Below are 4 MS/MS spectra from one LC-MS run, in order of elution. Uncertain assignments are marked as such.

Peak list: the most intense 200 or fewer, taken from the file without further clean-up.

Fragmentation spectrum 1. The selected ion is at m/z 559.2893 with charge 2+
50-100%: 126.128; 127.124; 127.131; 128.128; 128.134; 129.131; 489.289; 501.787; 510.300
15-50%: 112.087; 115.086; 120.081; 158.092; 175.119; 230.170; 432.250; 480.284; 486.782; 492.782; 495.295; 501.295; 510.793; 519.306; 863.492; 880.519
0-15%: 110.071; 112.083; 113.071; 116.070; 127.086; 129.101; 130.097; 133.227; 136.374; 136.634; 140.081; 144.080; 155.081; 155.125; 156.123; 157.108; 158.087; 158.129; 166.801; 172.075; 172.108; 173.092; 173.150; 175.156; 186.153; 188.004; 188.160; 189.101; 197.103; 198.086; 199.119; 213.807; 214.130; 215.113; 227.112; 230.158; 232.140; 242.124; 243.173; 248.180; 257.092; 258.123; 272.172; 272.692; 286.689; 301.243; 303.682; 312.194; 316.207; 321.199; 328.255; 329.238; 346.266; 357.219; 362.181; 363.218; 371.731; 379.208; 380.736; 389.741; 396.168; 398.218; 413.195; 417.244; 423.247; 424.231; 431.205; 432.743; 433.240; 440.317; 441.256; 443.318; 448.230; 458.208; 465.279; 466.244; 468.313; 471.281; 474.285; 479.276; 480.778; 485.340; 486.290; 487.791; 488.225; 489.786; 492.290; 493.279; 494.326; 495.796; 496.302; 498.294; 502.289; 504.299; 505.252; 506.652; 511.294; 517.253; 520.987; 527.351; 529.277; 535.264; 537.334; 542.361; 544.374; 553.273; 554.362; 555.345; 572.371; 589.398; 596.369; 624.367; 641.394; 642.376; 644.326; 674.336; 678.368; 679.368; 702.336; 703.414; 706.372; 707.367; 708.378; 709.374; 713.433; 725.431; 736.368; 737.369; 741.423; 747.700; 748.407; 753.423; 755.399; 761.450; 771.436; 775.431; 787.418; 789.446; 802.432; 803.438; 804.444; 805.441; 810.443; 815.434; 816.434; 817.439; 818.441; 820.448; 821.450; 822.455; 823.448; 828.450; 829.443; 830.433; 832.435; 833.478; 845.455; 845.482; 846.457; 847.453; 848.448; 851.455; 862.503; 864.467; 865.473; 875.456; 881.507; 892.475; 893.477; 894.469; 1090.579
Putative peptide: [TMT6plex]-VRSS[Phospho]FGR
P(correct): 0.95
Formula: C42[13C]4H78N14[15N]O15P; Monoisotopic mass: 1116.5644 Da; Source protein: Liprin-beta-1 (PPFIBP1, Q86W92)
Labelled peaks: 112.087: imm R-NH3, 120.081: imm F, 126.128: reporter, 127.124: reporter, 127.131: reporter, 128.128: reporter, 128.134: reporter, 129.131: reporter, 157.108: y1-H2O, 158.092: y1-NH3, 175.119: y1, 214.130: y2-H2O, 215.113: y2-NH3, 230.170: cleaved tag, 232.140: y2, 301.243: a1, 321.199: b4-H3PO4++, 329.238: b1, 362.181: y3-NH3, 379.208: y3, 423.247: b6-H3PO4++, 448.230: y4-H3PO4, 468.313: b2-NH3, 485.340: b2, 510.300: prec-H3PO4++, 535.264: y5-H3PO4, 544.374: a3, 554.362: b3-H2O, 555.345: b3-NH3, 572.371: b3, 641.394: b4-H3PO4, 845.482: b6-H3PO4

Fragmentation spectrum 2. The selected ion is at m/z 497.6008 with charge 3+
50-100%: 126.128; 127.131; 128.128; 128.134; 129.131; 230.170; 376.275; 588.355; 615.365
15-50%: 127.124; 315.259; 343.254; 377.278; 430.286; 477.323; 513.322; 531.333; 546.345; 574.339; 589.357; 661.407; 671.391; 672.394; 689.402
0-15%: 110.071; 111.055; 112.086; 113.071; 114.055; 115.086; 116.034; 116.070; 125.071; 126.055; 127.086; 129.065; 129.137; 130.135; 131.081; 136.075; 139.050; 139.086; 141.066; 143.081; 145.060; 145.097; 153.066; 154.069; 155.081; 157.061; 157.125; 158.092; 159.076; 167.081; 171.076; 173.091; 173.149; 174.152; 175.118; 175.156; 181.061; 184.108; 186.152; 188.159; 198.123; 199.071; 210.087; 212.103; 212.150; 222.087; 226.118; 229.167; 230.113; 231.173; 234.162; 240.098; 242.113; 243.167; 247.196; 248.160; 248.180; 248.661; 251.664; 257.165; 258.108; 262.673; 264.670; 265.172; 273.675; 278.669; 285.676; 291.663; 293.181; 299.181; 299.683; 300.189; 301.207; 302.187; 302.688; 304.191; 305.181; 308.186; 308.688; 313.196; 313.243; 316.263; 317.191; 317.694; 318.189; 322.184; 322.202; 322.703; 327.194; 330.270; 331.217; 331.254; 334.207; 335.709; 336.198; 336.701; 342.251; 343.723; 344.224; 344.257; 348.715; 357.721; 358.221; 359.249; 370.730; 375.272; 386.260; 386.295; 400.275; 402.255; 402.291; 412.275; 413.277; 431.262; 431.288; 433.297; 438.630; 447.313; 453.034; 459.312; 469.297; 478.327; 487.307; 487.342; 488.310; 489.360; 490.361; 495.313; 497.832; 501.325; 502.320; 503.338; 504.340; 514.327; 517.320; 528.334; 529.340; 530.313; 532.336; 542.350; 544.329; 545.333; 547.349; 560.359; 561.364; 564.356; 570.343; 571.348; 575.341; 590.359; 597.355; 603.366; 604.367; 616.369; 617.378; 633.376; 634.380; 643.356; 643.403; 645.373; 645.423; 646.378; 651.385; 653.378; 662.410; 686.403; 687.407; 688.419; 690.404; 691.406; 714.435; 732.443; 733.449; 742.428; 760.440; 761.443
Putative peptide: [TMT6plex]-ISTGTASS[Phospho]TK[TMT6plex]
P(correct): 0.70
Close rivals: [TMT6plex]-ISTGTAS[Phospho]STK[TMT6plex] (prob. 0.30)
Source protein: Cytospin-A (SPECC1L, Q69YQ0)
Labelled peaks for the leading candidate: 126.128: reporter, 127.124: reporter, 127.131: reporter, 128.128: reporter, 128.134: reporter, 129.131: reporter, 129.137: reporter, 130.135: reporter, 131.081: internal TG-CO, 141.066: internal TG-H2O, 145.097: internal TA-CO, 155.081: internal TA-H2O, 159.076: internal TG, 173.091: internal TA, 212.103: internal GTA-H2O, 230.113: internal GTA, 230.170: cleaved tag, 231.173: cleaved tag isotope, 273.675: y3-H3PO4++, 315.259: a1, 316.263: a1 isotope, 317.191: y4-H3PO4++, 317.694: y4-H3PO4++ isotope, 343.254: b1, 344.257: b1 isotope, 359.249: y1-NH3, 376.275: y1, 377.278: y1 isotope, 402.291: a2, 412.275: b2-H2O, 413.277: b2-H2O isotope, 430.286: b2, 431.288: b2 isotope, 459.312: y2-H2O, 477.323: y2, 478.327: y2 isotope, 503.338: a3, 504.340: a3 isotope, 513.322: b3-H2O, 514.327: b3-H2O isotope, 531.333: b3, 532.336: b3 isotope, 546.345: y3-H3PO4, 547.349: y3-H3PO4 isotope, 560.359: a4, 561.364: a4 isotope, 570.343: b4-H2O, 571.348: b4-H2O isotope, 588.355: b4, 589.357: b4 isotope, 590.359: b4 2nd isotope, 633.376: y4-H3PO4, 634.380: y4-H3PO4 isotope, 661.407: a5, 662.410: a5 isotope, 671.391: b5-H2O, 672.394: b5-H2O isotope, 689.402: b5, 690.404: b5 isotope, 691.406: b5 2nd isotope, 732.443: a6, 733.449: a6 isotope, 742.428: b6-H2O, 760.440: b6, 761.443: b6 isotope

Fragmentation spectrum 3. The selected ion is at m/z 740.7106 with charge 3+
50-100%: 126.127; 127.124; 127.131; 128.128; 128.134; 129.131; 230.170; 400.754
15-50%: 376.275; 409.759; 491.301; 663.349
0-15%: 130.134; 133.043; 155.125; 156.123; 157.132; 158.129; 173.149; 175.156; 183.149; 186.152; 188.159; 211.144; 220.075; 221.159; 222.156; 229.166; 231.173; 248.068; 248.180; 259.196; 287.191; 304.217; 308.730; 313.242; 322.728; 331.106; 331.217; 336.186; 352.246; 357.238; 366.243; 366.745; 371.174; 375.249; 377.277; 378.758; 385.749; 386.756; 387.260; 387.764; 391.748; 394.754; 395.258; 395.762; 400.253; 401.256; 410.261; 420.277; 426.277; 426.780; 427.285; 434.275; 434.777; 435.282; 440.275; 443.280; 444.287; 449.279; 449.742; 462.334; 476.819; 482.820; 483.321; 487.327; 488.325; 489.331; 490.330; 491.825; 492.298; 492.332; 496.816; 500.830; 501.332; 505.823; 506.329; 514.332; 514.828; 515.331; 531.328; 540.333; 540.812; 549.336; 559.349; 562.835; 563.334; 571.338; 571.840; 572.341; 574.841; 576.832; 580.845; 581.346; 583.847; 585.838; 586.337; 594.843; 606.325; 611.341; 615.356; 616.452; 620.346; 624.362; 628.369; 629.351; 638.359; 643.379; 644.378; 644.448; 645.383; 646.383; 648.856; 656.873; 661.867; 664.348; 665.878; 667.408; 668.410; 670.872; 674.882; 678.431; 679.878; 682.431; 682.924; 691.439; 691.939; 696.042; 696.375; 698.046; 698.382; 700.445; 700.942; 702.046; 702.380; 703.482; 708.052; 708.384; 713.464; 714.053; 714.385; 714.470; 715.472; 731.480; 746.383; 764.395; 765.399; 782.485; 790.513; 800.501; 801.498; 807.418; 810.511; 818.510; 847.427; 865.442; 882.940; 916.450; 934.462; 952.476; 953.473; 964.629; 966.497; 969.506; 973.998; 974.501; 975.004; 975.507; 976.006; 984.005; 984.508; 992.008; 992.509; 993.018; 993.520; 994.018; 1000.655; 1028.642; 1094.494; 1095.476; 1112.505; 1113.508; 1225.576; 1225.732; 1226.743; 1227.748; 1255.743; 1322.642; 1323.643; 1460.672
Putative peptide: [TMT6plex]-GK[TMT6plex]SS[Phospho]PIC[Carbamidomethyl]STTGDDK[TMT6plex]
P(correct): 0.99
Formula: C81[13C]12H158N20[15N]3O34PS; Monoisotopic mass: 2219.1113 Da; Source protein: A-kinase anchor protein 13 (AKAP13, Q12802)
Labelled peaks: 126.127: reporter, 127.124: reporter, 127.131: reporter, 128.128: reporter, 128.134: reporter, 129.131: reporter, 130.134: reporter, 133.043: imm C(cam), 183.149: internal PI-CO, 211.144: internal PI, 220.075: internal C[Carbamidomethyl]S-CO, 230.170: cleaved tag, 231.173: cleaved tag isotope, 248.068: internal C[Carbamidomethyl]S, 259.196: a1, 287.191: b1, 322.728: b2++, 357.238: b3-H2O++, 366.243: b3++, 366.745: b3++ isotope, 371.174: internal PIC[Carbamidomethyl], 376.275: y1, 377.277: y1 isotope, 400.754: b4-H3PO4++, 401.256: b4-H3PO4++ isotope, 449.279: b5-H3PO4++, 449.742: b4++, 491.301: y2, 505.823: b6-H3PO4++, 506.329: b6-H3PO4++ isotope, 585.838: b7-H3PO4++, 586.337: b7-H3PO4++ isotope, 606.325: y3, 616.452: a2, 629.351: b8-H3PO4++, 644.448: b2, 663.349: y4, 664.348: y4 isotope, 679.878: b9-H3PO4++, 703.482: a3, 708.052: prec-H3PO4+++, 708.384: prec-H3PO4+++ isotope, 713.464: b3-H2O, 731.480: b3, 746.383: y5-H2O, 764.395: y5, 765.399: y5 isotope, 800.501: b4-H3PO4, 801.498: b4-H3PO4 isotope, 847.427: y6-H2O, 865.442: y6, 934.462: y7-H2O, 952.476: y7, 953.473: y7 isotope, 1094.494: y8-H2O, 1095.476: y8-NH3, 1112.505: y8, 1113.508: y8 isotope, 1322.642: y10, 1323.643: y10 isotope

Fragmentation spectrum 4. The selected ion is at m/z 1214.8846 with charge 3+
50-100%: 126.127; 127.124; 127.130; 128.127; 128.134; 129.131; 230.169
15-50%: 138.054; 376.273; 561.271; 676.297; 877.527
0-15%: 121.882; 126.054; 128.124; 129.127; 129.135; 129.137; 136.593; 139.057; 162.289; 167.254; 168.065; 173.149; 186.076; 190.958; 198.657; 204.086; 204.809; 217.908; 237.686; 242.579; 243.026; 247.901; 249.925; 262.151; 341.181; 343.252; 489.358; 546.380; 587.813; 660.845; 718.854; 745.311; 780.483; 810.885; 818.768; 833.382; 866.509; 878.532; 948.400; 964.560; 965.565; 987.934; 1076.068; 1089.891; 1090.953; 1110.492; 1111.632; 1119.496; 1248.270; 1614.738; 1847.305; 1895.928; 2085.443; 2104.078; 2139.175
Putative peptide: [TMT6plex]-SEDDS[Phospho]AK[TMT6plex]FDS[Phospho]NEEDSASVFSPSFGLK[TMT6plex]
P(correct): 0.55
Close rivals: [TMT6plex]-SEDDS[Phospho]AK[TMT6plex]FDSNEEDS[Phospho]ASVFSPSFGLK[TMT6plex] (prob. 0.20); [TMT6plex]-SEDDS[Phospho]AK[TMT6plex]FDSNEEDSAS[Phospho]VFSPSFGLK[TMT6plex] (prob. 0.20)
Source protein: DNA topoisomerase 2-beta (TOP2B, Q02880)
Labelled peaks for the leading candidate: 126.127: reporter, 127.124: reporter, 127.130: reporter, 128.124: reporter, 128.127: reporter, 128.134: reporter, 129.127: reporter, 129.131: reporter, 129.135: reporter, 129.137: reporter, 230.169: cleaved tag, 376.273: y1, 489.358: y2, 546.380: y3, 561.271: b3, 660.845: b8-H3PO4++, 676.297: b4, 745.311: b5-H3PO4, 780.483: y5, 877.527: y6, 878.532: y6 isotope, 964.560: y7, 965.565: y7 isotope, 1111.632: y8, 1614.738: y25-H3PO4++

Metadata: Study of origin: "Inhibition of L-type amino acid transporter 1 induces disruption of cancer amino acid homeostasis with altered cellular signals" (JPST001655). Organism: Homo sapiens. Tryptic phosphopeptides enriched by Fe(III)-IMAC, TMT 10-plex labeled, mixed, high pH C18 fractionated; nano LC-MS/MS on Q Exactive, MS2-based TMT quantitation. The sample: material: biliary tract cancer cells; strain: KKU-100; time: 15 min; extract: Fe(III)-IMAC phosphopeptide enrichment. Proteins were proteolysed with trypsin. Measurements were performed with Q Exactive as the instrument.